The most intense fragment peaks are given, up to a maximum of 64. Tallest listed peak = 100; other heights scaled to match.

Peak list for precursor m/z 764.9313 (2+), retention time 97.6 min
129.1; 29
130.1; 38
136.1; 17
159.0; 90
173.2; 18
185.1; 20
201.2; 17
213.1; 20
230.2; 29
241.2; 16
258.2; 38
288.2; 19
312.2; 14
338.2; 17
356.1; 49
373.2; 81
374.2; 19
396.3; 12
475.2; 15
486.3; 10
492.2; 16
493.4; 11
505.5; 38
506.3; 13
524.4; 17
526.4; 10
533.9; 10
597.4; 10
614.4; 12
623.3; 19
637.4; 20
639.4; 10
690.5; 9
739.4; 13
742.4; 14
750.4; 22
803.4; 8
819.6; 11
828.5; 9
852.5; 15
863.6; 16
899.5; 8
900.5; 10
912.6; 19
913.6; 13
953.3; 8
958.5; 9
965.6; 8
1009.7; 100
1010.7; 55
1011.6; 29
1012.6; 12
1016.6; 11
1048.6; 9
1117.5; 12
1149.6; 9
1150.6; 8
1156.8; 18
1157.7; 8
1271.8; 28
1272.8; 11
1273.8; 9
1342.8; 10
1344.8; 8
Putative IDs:
#1 WADFPGLQQLLLK 99%
PTMs: none | Mass error: +2.0 ppm | Neutral mass: 1527.848 Da | Residues the ladder does not order: G6-L7, L10-K13
Fragment annotation: y4 = 486.3 | y5 = 614.4 | y6 = 742.4 | y8 = 912.6 | y9 = 1009.7 | y9^2+ = 505.5 | y10 = 1156.8 | y11 = 1271.8 | y12 = 1342.8 | b2 = 258.2 | b3 = 373.2 | y1-H2O = 129.1 | y1-NH3 = 130.1 | y5-NH3 = 597.4 | a2 = 230.2 | a4 = 492.2 | b3 isotope = 374.2 | y8 isotope = 913.6 | y9 isotope = 1010.7 | y10 isotope = 1157.7 | y11 isotope = 1272.8

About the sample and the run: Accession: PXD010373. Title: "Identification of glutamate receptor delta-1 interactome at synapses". The sample was sourced from Mus musculus. Sample conditions: strain: Swiss; material: brain synaptic membrane fraction; time: postnatal day 15; extract: immunoprecipitation, on-bead tryptic digest. Proteolysis: trypsin. Fragmentation: HCD; instrument: Orbitrap Fusion Lumos. Fragment m/z values are accurate only to about 0.5.